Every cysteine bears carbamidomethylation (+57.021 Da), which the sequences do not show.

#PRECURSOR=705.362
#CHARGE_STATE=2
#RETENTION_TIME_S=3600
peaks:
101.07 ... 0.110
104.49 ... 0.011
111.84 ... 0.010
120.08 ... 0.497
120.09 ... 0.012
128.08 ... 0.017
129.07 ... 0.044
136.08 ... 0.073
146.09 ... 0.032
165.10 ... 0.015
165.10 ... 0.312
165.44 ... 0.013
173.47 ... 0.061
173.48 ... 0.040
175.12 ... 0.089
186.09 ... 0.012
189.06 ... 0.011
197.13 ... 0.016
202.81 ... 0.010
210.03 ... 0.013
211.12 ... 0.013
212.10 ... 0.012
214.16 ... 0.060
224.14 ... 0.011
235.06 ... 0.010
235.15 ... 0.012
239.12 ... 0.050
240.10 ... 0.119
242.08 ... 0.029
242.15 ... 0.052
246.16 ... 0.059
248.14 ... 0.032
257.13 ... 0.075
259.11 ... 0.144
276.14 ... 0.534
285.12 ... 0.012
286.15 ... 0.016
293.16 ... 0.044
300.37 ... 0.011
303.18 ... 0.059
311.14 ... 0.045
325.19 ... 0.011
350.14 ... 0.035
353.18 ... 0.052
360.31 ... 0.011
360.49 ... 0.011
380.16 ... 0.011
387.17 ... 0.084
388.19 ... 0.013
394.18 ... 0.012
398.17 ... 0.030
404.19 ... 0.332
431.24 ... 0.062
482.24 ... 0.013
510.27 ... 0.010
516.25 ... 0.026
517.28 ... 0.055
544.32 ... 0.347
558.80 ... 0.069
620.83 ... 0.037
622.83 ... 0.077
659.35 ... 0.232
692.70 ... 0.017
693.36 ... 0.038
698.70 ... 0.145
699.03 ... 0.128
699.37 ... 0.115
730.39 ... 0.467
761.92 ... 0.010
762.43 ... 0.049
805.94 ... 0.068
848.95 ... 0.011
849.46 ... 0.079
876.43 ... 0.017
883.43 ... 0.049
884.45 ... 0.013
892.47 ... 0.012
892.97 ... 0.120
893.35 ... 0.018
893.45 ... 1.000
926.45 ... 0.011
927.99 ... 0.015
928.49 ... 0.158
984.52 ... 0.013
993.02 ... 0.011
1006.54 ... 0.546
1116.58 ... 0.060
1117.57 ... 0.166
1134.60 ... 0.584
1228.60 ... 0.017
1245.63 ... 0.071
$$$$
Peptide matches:
  FQQLYADLQQR (near certain)
PTMs: none; Monoisotopic mass: 1408.7099 Da; Matched intensity: 71%; Cleavages seen: 9 of 10; Observed mass: 1408.709 Da
Annotation:
immonium Q 101.07
immonium F 120.08
immonium Y 136.08
y1 175.12
internal-QL-CO 214.16
internal-QL 242.15
a2 248.14
internal-QQ 257.13
b2-NH3 259.11
b2 276.14
y2-NH3 286.15
y2 303.18
internal-YAD 350.14
b3-NH3 387.17
b3 404.19
y3 431.24
b4 517.28
y4 544.32
y9-H2O++ 558.80
y10-H2O++ 622.83
y5 659.35
y6 730.39
y7-NH3 876.43
y7 893.45
y8 1006.54
y9-H2O 1116.58
y9-NH3 1117.57
y9 1134.60
y10-NH3 1245.63

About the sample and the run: Taxonomy: Nitratidesulfovibrio vulgaris str. Hildenborough. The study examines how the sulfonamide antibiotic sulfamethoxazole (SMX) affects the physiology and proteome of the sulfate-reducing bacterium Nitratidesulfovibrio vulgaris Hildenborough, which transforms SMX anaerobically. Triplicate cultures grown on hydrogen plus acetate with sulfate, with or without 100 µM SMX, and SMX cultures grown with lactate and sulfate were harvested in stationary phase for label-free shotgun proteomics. Conditions of this sample: strain: Hildenborough DSM 644; material: whole cell pellet; treatment: no sulfamethoxazole; dose: 0 µM; medium: hydrogen, acetate, sulfate; time: day 31, late stationary phase; extract: tryptic digest of crude extract. The enzyme used for digestion was trypsin. Instrument = Orbitrap Fusion; fragmentation = HCD.